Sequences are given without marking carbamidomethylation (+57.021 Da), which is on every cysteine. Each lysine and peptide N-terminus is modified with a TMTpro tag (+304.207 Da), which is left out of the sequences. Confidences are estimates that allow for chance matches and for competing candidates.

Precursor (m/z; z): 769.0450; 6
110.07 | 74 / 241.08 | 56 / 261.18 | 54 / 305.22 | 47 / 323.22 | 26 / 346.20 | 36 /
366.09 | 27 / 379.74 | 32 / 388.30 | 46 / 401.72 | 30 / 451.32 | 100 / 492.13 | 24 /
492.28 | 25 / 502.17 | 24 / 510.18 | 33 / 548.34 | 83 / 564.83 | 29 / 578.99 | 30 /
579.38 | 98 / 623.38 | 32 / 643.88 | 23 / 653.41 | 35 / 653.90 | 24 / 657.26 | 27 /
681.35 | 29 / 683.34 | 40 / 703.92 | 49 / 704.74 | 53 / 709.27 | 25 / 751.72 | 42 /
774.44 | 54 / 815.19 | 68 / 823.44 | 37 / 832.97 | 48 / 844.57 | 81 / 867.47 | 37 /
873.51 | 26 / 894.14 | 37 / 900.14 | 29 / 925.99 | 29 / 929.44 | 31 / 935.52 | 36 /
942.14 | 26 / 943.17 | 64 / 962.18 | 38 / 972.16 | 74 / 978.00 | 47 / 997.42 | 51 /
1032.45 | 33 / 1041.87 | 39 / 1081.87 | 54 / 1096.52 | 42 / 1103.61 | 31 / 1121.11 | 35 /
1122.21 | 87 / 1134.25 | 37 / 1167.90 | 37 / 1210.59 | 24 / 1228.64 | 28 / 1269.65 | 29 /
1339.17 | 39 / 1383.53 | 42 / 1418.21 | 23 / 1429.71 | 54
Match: ATAPEVKEEEGEKEEEEGQEEEEEEDEGAK - 90%
PTMs: only the fixed ones; Molecular formula: C168[13C]28H310N38[15N]8O79; Mass error: -2.0 ppm; Intensity explained: 25%; Cleavages seen: 11 of 29; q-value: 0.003; Source protein: Neurofilament medium polypeptide (NEFM, P07197); Position in protein: 515-544; Taxon: Homo sapiens
Fragment ions:
110.07 | 74 = ? / 241.08 | 56 = ? / 261.18 | 54 = ? / 305.22 | 47 = intact tag / 323.22 | 26 = ? / 346.20 | 36 = y4-NH3++ /
366.09 | 27 = ? / 379.74 | 32 = ? / 388.30 | 46 = ? / 401.72 | 30 = ? / 451.32 | 100 = y1 / 492.13 | 24 = ? /
492.28 | 25 = ? / 502.17 | 24 = ? / 510.18 | 33 = ? / 548.34 | 83 = b3 / 564.83 | 29 = ? / 578.99 | 30 = ? /
579.38 | 98 = y3 / 623.38 | 32 = ? / 643.88 | 23 = ? / 653.41 | 35 = b7++ / 653.90 | 24 = ? / 657.26 | 27 = ? /
681.35 | 29 = ? / 683.34 | 40 = ? / 703.92 | 49 = ? / 704.74 | 53 = ? / 709.27 | 25 = ? / 751.72 | 42 = ? /
774.44 | 54 = b5 / 815.19 | 68 = ? / 823.44 | 37 = y5 / 832.97 | 48 = ? / 844.57 | 81 = ? / 867.47 | 37 = ? /
873.51 | 26 = b6 / 894.14 | 37 = ? / 900.14 | 29 = b16+++ / 925.99 | 29 = ? / 929.44 | 31 = ? / 935.52 | 36 = ? /
942.14 | 26 = ? / 943.17 | 64 = b17+++ / 962.18 | 38 = b18+++ / 972.16 | 74 = ? / 978.00 | 47 = ? / 997.42 | 51 = ? /
1032.45 | 33 = ? / 1041.87 | 39 = ? / 1081.87 | 54 = ? / 1096.52 | 42 = ? / 1103.61 | 31 = ? / 1121.11 | 35 = ? /
1122.21 | 87 = ? / 1134.25 | 37 = ? / 1167.90 | 37 = ? / 1210.59 | 24 = y8 / 1228.64 | 28 = ? / 1269.65 | 29 = ? /
1339.17 | 39 = ? / 1383.53 | 42 = ? / 1418.21 | 23 = ? / 1429.71 | 54 = ?

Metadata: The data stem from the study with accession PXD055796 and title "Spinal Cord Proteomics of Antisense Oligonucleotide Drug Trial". Species sampled: Homo sapiens. Protein cleavage by trypsin. The fragmentation method was HCD, and the measurements were made on Orbitrap Astral.